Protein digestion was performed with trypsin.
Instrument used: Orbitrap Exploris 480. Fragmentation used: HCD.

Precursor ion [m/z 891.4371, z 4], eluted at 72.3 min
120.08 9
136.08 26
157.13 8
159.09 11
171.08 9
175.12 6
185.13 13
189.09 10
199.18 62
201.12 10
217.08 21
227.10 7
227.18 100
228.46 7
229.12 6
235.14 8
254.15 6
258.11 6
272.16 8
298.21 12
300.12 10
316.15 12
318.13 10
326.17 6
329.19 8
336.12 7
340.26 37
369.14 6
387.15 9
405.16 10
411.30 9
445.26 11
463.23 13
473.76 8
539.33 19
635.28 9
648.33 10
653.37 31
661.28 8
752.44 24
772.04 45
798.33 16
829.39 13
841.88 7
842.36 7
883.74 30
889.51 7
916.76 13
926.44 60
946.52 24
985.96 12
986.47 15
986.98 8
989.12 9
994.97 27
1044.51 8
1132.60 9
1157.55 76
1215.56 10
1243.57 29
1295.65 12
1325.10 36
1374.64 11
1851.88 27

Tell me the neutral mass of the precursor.
It is 3561.719 Da, since (m/z − 1.00728) × 4 gives that value.

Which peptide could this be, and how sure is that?
LLLASTSEVYGDPEVHPQSEDYWGHVNPIGPR
Estimated confidence: 99%

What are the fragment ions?
m/z 175.12: y1
m/z 329.19: y3
m/z 539.33: y5
m/z 653.37: y6
m/z 752.44: y7
m/z 889.51: y8
m/z 445.26: y8++
m/z 946.52: y9
m/z 473.76: y9++
m/z 1132.60: y10
m/z 1295.65: y11
m/z 648.33: y11++
m/z 1851.88: y16
m/z 926.44: y16++
m/z 994.97: y17++
m/z 1044.51: y18++
m/z 1157.55: y20++
m/z 772.04: y20+++
m/z 1243.57: y22++
m/z 829.39: y22+++
m/z 1325.10: y23++
m/z 883.74: y23+++
m/z 1374.64: y24++
m/z 916.76: y24+++
m/z 227.18: b2
m/z 340.26: b3
m/z 411.30: b4
m/z 985.96: y17-H2O++
m/z 986.47: y17-NH3++
m/z 199.18: a2
m/z 157.13: internal-LA-CO
m/z 171.08: internal-ST-H2O
m/z 185.13: internal-LA
m/z 189.09: internal-ST
m/z 201.12: internal-EV-CO
m/z 217.08: internal-SE
m/z 227.10: internal-PE
m/z 229.12: internal-EV
m/z 254.15: internal-LAS-H2O
m/z 272.16: internal-LAS
m/z 298.21: internal-LLA
m/z 300.12: internal-TSE-H2O
m/z 316.15: internal-SEV
m/z 318.13: internal-TSE
m/z 326.17: internal-PEV
m/z 336.12: internal-YGD
m/z 405.16: internal-STSE
m/z 463.23: internal-PEVH
m/z 136.08: imm. Y
m/z 159.09: imm. W

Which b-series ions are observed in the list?
b2, b3 and b4.

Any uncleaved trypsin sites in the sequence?
Count: 0.

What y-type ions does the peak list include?
y1, y3, y5, y6, y7, y8, y9, y10, y11, y16, y17, y18, y20, y22, y23 and y24.

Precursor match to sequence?
The expected m/z is 891.4364, making the error +0.8 ppm.